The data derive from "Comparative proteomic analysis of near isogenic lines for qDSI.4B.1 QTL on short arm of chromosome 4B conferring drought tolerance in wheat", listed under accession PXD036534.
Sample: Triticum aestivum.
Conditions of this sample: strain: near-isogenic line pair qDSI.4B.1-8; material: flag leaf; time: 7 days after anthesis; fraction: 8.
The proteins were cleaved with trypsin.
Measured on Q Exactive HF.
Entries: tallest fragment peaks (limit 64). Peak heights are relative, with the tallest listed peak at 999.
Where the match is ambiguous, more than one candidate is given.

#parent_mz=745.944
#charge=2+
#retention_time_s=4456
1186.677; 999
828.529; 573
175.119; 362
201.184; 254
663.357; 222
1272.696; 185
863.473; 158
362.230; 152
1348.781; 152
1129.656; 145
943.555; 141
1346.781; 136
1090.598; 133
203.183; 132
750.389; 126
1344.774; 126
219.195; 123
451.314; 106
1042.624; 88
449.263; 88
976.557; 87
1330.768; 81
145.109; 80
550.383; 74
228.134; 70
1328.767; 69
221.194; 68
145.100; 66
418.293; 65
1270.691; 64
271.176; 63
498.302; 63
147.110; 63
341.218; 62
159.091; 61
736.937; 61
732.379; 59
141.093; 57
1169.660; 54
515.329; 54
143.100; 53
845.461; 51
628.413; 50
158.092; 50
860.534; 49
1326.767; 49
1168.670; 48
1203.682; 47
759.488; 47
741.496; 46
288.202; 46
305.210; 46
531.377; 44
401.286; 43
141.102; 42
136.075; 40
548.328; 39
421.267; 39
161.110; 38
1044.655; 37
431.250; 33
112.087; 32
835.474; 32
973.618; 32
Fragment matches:
175.119 y(1)
288.202 y(2)
401.286 y(3)
515.329 y(4)
628.413 y(5)
741.496 y(6)
828.529 y(7)
943.555 y(8)
1042.624 y(9)
1129.656 y(10)
362.230 b(1)
449.263 b(2)
548.328 b(3)
663.357 b(4)
750.389 b(5)
863.473 b(6)
976.557 b(7)
1090.598 b(8)
1203.682 b(9)
158.092 y(1)-NH3
271.176 y(2)-NH3
498.302 y(4)-NH3
431.250 b(2)-H2O
732.379 b(5)-H2O
845.461 b(6)-H2O
421.267 a(2)
835.474 a(6)
736.937 precursor-H2O++
228.134 internal-LN
341.218 internal-LLN
112.087 Imm-R-NH3
305.210 tag ion
Proposed peptide: (itraq8)-GSVDSLLNLLR
Certainty: confident
Other candidates: n/a
PTMs: an iTRAQ 8-plex tag on the N-terminus; Formula: C58[13C]7H115N18[15N]O20; Intensity explained: 48%; Cleavages seen: 10 of 10; Order not shown by the fragments: none